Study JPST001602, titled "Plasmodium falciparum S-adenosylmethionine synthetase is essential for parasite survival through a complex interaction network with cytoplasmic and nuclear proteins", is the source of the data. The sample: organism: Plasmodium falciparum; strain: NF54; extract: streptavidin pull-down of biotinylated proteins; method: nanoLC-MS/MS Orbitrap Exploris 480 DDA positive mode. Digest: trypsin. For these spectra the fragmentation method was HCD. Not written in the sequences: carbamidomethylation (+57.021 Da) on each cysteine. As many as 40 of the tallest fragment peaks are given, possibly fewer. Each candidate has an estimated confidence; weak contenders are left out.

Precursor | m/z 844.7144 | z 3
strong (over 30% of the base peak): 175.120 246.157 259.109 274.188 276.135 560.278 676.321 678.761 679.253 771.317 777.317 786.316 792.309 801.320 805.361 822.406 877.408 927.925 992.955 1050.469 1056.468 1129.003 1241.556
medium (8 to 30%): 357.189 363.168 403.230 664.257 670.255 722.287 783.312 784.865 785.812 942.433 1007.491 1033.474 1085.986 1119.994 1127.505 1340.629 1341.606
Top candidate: FQSADETGQDLVNANHEASDEVR [99%]
Mods: none
Error: +2.1 ppm
Intensity explained: 48%
Residues the ladder does not order: F1-Q2, A4-E6, G8-Q9, D10-L11, A18-D20
Fragment matches:
- 276.14: b2
- 1241.56: y11
- 1129.00: y21++
- 259.11: b2-NH3
- 927.93: y17++
- 1056.47: y9
- 877.41: y16++
- 805.36: y7
- 175.12: y1
- 676.32: y6
- 274.19: y2
- 1340.63: y12
- 403.23: y3
- 1127.51: y10
- 942.43: y8
- 363.17: b3
- 784.87: y14++
- 1119.99: y21-H2O++